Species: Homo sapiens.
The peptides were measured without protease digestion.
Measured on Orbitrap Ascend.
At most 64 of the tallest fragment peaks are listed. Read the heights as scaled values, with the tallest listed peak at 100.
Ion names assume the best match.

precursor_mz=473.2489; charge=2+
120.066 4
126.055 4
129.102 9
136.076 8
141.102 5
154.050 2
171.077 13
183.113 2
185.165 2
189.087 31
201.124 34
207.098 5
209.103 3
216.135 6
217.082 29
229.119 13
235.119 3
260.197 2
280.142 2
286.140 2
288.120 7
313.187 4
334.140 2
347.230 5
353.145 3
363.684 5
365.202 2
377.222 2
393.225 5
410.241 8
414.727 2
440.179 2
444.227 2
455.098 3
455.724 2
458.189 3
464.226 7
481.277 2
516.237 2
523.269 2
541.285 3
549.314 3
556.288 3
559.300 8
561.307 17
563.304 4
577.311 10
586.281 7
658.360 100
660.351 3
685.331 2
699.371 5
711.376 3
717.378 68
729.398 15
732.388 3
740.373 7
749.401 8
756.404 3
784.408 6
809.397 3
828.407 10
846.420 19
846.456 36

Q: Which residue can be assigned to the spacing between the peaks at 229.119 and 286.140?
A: For a gap of 57.021, the match is glycine (G), with residue mass 57.021.

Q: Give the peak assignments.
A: 260.197 = y2 | 347.230 = y3 | 563.304 = y5 | 660.351 = y6 | 717.378 = y7 | 846.420 = y8 | 229.119 = b2 | 286.140 = b3 | 699.371 = y7-18 | 828.407 = y8-18 | 201.124 = a2

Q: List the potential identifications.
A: VEGPSESKI
Probability correct: 0.99
Further peaks fit a co-eluting peptide: SEAPPSKMV [z=2] - 217.082 = b2 | 288.120 = b3 | 377.222 = y3 | 561.307 = y5 | 658.360 = y6 | 729.398 = y7